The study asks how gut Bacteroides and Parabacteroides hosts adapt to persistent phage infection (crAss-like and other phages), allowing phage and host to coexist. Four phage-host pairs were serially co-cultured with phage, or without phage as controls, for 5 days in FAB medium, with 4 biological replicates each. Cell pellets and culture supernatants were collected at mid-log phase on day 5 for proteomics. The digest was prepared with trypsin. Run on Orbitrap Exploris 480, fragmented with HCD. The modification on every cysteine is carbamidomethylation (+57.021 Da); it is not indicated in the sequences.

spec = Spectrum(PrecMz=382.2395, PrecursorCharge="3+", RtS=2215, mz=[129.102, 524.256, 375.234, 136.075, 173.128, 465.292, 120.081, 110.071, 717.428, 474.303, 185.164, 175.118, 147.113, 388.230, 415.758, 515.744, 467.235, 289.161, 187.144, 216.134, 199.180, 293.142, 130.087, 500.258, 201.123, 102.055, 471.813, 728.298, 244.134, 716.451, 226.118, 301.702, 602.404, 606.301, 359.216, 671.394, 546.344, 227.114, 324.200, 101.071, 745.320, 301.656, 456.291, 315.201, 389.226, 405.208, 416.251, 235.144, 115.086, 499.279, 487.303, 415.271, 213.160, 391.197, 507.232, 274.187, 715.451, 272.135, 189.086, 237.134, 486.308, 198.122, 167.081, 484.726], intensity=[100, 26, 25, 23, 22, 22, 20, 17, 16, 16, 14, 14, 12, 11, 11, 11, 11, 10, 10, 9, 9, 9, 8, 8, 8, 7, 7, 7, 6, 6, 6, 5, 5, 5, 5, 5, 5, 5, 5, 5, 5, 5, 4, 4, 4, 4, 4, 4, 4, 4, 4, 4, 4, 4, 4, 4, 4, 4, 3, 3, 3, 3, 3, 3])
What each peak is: 175.118 [y1+], 274.187 [y2+], 375.234 [y3+], 474.303 [y4+], 301.702 [y5++], 717.428 [y6+], 359.216 [y6++], 415.758 [y7++], 465.292 [y8++], 216.134 [b2+], 315.201 [b3+], 456.291 [y4-H2O+], 198.122 [b2-H2O+]
Match: SKVIDKVTVR (confidence 0.99)
Chemical formula: C50H93N15O15
Calculated mass: 1143.6976 Da
Share of listed intensity explained: 23%
Neutral mass: 1143.697 Da